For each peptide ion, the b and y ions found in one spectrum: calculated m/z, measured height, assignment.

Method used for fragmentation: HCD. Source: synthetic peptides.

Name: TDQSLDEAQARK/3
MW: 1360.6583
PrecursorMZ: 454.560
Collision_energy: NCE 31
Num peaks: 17
147.113 31 y_1
217.082 48 b_2
287.177 13 y_5^2+
345.140 9 b_3
351.698 11 y_6^2+
374.251 22 y_3
409.212 30 y_7^2+
465.754 26 y_8^2+
502.310 31 y_4
509.270 100 y_9^2+
573.299 28 y_10^2+
573.347 27 y_5
630.813 40 y_11^2+
702.389 35 y_6
817.416 51 y_7
930.500 20 y_8
1017.532 17 y_9

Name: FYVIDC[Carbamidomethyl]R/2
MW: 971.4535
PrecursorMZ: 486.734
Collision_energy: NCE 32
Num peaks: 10
175.119 6 y_1
282.134 1 y_4^2+
311.139 36 b_2
331.668 1 y_5^2+
335.150 100 y_2
410.207 4 b_3
450.177 25 y_3
563.261 40 y_4
662.329 65 y_5
825.392 13 y_6

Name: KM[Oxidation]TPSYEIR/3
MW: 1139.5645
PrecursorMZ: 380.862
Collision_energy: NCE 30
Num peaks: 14
144.605 1 y_2^2+
175.119 63 y_1
189.096 2 b_3^2+
237.623 2 b_4^2+
276.138 11 b_2
288.203 98 y_2
290.658 5 y_4^2+
377.185 49 b_3
417.246 100 y_3
474.238 2 b_4
561.270 19 b_5
580.309 59 y_4
667.341 19 y_5
724.333 2 b_6

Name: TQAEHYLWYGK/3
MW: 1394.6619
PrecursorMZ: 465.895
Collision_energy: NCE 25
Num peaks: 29
147.113 5 y_1
204.134 12 y_2
230.114 22 b_2
277.142 1 y_4^2+
284.130 3 b_5^2+
301.151 1 b_3
333.684 1 y_5^2+
365.661 3 b_6^2+
367.198 13 y_3
415.216 2 y_6^2+
422.203 1 b_7^2+
430.193 1 b_4
483.745 28 y_7^2+
515.243 1 b_8^2+
548.267 6 y_8^2+
553.277 18 y_4
567.252 6 b_5
583.785 100 y_9^2+
596.775 1 b_9^2+
625.285 1 b_10^2+
647.814 14 y_10^2+
666.361 12 y_5
730.315 2 b_6
829.424 10 y_6
843.400 1 b_7
966.483 3 y_7
1029.479 1 b_8
1095.526 1 y_8
1166.563 1 y_9

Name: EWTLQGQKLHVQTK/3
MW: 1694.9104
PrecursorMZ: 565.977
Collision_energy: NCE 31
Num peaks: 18
147.113 12 y_1
248.160 13 y_2
306.677 2 y_5^2+
316.129 8 b_2
363.219 2 y_6^2+
376.219 14 y_3
427.266 12 y_7^2+
475.287 14 y_4
519.806 71 y_9^2+
583.836 53 y_10^2+
612.346 20 y_5
640.378 58 y_11^2+
690.902 100 y_12^2+
725.430 17 y_6
783.941 6 y_13^2+
853.525 9 y_7
1038.605 16 y_9
1166.664 3 y_10

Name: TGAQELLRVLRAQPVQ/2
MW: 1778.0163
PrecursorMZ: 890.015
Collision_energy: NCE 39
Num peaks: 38
147.076 100 y_1
159.076 76 b_2
230.114 53 b_3
246.145 44 y_2
343.198 86 y_3
358.172 37 b_4
435.246 16 b_8^2+
471.256 8 y_4
484.780 12 b_9^2+
487.215 36 b_5
533.828 6 y_9^2+
541.322 3 b_10^2+
542.293 1 y_5
590.370 7 y_10^2+
600.299 18 b_6
619.372 34 b_11^2+
646.912 36 y_11^2+
654.891 13 b_12^2+
698.394 17 y_6
711.433 7 y_12^2+
713.383 5 b_7
718.920 25 b_13^2+
767.447 12 b_14^2+
775.462 5 y_13^2+
810.981 5 y_14^2+
811.478 25 y_7
816.981 18 b_15^2+
839.492 6 y_15^2+
869.484 22 b_8
910.547 34 y_8
968.552 12 b_9
1066.648 4 y_9
1081.636 14 b_10
1179.732 3 y_10
1237.738 2 b_11
1308.775 9 b_12
1421.859 2 y_12
1533.886 3 b_14

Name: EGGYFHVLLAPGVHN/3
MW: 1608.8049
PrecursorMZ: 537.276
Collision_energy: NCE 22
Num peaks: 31
133.061 4 y_1
187.071 1 b_2
244.093 1 b_3
262.135 78 y_5^2+
270.120 5 y_2
297.653 15 y_6^2+
346.145 1 b_6^2+
354.195 1 y_7^2+
369.188 1 y_3
395.680 1 b_7^2+
407.156 1 b_4
426.210 6 y_4
452.222 2 b_8^2+
508.764 3 b_9^2+
523.262 100 y_5
528.801 2 y_10^2+
544.282 3 b_10^2+
594.299 21 y_6
602.335 7 y_11^2+
683.867 1 y_12^2+
691.283 1 b_6
707.383 10 y_7
712.378 5 y_13^2+
739.383 3 b_14^2+
740.888 4 y_14^2+
790.352 1 b_7
820.468 2 y_8
903.436 1 b_8
919.536 1 y_9
1016.520 1 b_9
1087.557 2 b_10

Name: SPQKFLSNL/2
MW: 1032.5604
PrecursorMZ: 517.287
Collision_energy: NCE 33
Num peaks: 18
132.102 100 y_1
185.092 48 b_2
246.145 43 y_2
313.151 21 b_3
333.177 22 y_3
351.203 11 b_6^2+
394.719 15 b_7^2+
441.246 38 b_4
446.261 4 y_4
473.771 80 y_8^2+
588.314 75 b_5
593.329 8 y_5
701.398 84 b_6
721.424 42 y_6
788.430 54 b_7
849.483 27 y_7
902.473 28 b_8
946.536 4 y_8

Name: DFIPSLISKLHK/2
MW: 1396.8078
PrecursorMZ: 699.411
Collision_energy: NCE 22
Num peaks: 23
147.113 2 y_1
263.103 38 b_2
284.172 2 y_2
376.187 18 b_3
397.256 1 y_3
473.239 1 b_4
511.821 100 y_9^2+
525.351 1 y_4
568.364 12 y_10^2+
612.383 4 y_5
626.358 7 b_11^2+
641.898 7 y_11^2+
673.356 2 b_6
725.467 5 y_6
786.440 2 b_7
838.551 1 y_7
873.472 1 b_8
925.583 2 y_8
1001.567 1 b_9
1022.636 62 y_9
1114.651 2 b_10
1135.720 1 y_10
1251.710 1 b_11

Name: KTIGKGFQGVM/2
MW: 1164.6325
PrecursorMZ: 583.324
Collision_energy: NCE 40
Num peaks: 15
150.058 100 y_1
230.150 29 b_2
249.127 27 y_2
343.234 13 b_3
400.255 19 b_4
434.207 7 y_4
528.350 18 b_5
585.372 13 b_6
766.392 8 y_7
823.413 21 y_8
860.499 20 b_8
917.520 29 b_9
936.497 19 y_9
1016.589 6 b_10
1037.545 7 y_10

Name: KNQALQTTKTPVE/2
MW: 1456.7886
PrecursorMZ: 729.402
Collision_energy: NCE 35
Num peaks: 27
148.060 6 y_1
243.145 12 b_2
247.129 24 y_2
342.195 1 b_6^2+
344.182 100 y_3
371.204 9 b_3
442.241 13 b_4
443.243 1 b_8^2+
445.229 26 y_4
544.303 1 y_10^2+
555.325 18 b_5
557.814 13 b_10^2+
573.324 8 y_5
606.341 6 b_11^2+
655.875 6 b_12^2+
674.372 5 y_6
683.383 12 b_6
775.420 6 y_7
784.431 9 b_7
885.479 15 b_8
903.478 6 y_8
1013.574 15 b_9
1016.562 4 y_9
1087.599 4 y_10
1114.621 18 b_10
1215.658 1 y_11
1329.701 2 y_12

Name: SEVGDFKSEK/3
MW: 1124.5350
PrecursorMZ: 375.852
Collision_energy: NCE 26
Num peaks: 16
147.113 11 y_1
217.082 44 b_2
316.150 3 b_3
319.679 43 y_5^2+
363.187 19 y_3
373.172 1 b_4
377.193 8 y_6^2+
405.703 62 y_7^2+
455.237 100 y_8^2+
488.199 1 b_5
491.282 11 y_4
519.759 4 y_9^2+
638.351 15 y_5
753.378 13 y_6
763.362 3 b_7
810.399 47 y_7